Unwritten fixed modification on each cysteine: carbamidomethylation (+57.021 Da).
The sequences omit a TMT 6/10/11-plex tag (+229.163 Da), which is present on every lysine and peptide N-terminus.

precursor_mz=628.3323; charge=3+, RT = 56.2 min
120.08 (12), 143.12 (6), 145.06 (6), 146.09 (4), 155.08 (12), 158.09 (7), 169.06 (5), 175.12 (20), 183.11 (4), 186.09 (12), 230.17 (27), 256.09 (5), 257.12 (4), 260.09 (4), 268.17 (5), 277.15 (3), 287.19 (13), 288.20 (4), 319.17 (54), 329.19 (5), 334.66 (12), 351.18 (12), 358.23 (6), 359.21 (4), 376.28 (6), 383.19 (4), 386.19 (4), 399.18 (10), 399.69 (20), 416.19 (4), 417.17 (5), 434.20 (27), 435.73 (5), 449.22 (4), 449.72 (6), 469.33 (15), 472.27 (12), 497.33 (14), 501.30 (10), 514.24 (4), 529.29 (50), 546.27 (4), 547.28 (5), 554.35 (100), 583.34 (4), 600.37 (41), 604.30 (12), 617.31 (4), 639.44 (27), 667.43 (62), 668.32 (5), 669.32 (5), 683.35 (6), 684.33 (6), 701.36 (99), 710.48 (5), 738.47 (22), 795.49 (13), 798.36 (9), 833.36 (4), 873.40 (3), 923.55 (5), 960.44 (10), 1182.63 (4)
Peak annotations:
y1 +R	175.12
y3 +GS	319.17
y4 +N(deam)	434.20
y5 +L	547.28
y6 +G	604.30
y7 +P	701.36
y7^2	351.18
y9 +GD	873.40
y10 +S	960.44
b1 +G	287.19
b3 +PI	497.33
b4 +G	554.35
b5 +L	667.43
b6 +A	738.47
b7 +G	795.49
b8 +Q	923.55
b11 +SGD	1182.63
y1-17	158.09
y4-18	416.19
y4-17	417.17
y7-18	683.35
y7-17	684.33
y8-18^2	399.69
a3	469.33
a5	639.44
a6	710.48
internal SG	145.06
internal PG	155.08
internal GQ	186.09
internal AGQ	257.12
internal SGD	260.09
internal PIG	268.17
internal DPGL	383.19
whole tag	230.17
Plausible peptides:
#1 GPIGLAGQSGDPGLN(deam)GSR | secure, 99%
Chemical formula: C76[13C]4H132N23[15N]O28
Matched intensity: 72%
Cleavages seen: 14 of 17
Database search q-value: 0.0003

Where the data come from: This sample is of Drosophila melanogaster origin. The sample: material: embryos; time: 18-24 h after egg laying; extract: anti-HA immunoprecipitation; mixed conditions: BRWD3-HA IP and Oregon-R control IP, 3 replicates each. Digestion enzyme: trypsin. Which instrument and fragmentation? Orbitrap Fusion and HCD.